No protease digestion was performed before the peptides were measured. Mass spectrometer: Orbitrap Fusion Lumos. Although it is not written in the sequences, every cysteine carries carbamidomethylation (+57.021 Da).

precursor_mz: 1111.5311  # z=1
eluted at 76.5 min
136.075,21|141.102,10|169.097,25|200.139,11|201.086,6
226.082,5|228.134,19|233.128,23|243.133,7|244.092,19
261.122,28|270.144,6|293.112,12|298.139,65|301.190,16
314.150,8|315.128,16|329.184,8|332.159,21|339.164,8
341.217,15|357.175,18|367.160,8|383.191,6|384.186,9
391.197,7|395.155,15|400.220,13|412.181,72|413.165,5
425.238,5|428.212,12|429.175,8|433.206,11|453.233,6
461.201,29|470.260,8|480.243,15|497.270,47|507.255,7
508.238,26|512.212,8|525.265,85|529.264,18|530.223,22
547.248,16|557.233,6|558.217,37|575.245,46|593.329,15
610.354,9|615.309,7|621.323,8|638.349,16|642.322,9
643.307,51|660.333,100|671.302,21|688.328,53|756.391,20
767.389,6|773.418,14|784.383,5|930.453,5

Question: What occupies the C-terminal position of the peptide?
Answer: Tyrosine (Y).

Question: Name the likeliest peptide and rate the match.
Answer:
1. YPAENLIEY (confidence 0.99)

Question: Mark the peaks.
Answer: 136.075 (Imm-Y), 233.128 (a2), 261.122 (b2), 293.112 (y2-H2O), 298.139 (int. PAE), 315.128 (int. AEN), 332.159 (b3), 339.164 (int. ENL-H2O), 341.217 (int. NLI), 357.175 (int. ENL), 412.181 (int. PAEN), 428.212 (int. AENL), 433.206 (a4), 461.201 (b4), 470.260 (int. ENLI), 525.265 (int. PAENL), 547.248 (a5), 557.233 (b5-H2O), 558.217 (b5-NH3), 575.245 (b5), 638.349 (int. PAENLI), 660.333 (a6), 671.302 (b6-NH3), 688.328 (b6), 784.383 (b7-NH3), 930.453 (b8)

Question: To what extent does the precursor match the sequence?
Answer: The expected m/z is 1111.5306, making the error +0.4 ppm.

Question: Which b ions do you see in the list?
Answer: b2, b3, b4, b5, b6 and b8.

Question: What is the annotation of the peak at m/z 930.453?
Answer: Peak at m/z 930.453, assigned b8: the first 8 residues (YPAENLIE), charge 1+.

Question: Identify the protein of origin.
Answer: PHD finger protein 10 (PHF10, Q8WUB8, Homo sapiens), residues 69 to 77.